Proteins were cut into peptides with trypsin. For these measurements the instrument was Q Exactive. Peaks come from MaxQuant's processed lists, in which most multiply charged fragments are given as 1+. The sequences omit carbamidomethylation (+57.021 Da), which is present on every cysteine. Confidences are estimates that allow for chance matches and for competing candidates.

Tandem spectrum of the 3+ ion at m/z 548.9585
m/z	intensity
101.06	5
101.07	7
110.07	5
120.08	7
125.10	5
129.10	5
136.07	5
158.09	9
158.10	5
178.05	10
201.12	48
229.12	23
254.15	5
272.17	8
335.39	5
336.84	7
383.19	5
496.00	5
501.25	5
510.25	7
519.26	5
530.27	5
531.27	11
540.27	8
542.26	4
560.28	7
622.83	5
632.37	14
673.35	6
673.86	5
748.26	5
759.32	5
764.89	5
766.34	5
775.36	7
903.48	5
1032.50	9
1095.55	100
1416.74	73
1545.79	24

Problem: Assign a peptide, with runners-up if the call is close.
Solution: VEATVIEKTESWPR
ID confidence: near certain, 99%

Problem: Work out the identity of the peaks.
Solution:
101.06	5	none
101.07	7	none
110.07	5	none
120.08	7	none
125.10	5	none
129.10	5	none
136.07	5	none
158.09	9	none
158.10	5	none
178.05	10	none
201.12	48	a2
229.12	23	b2
254.15	5	none
272.17	8	y2
335.39	5	none
336.84	7	none
383.19	5	b4-H2O
496.00	5	none
501.25	5	none
510.25	7	none
519.26	5	none
530.27	5	none
531.27	11	none
540.27	8	none
542.26	4	none
560.28	7	none
622.83	5	y10^2+
632.37	14	none
673.35	6	y11^2+
673.86	5	none
748.26	5	none
759.32	5	none
764.89	5	none
766.34	5	none
775.36	7	none
903.48	5	none
1032.50	9	y8
1095.55	100	none
1416.74	73	y12
1545.79	24	y13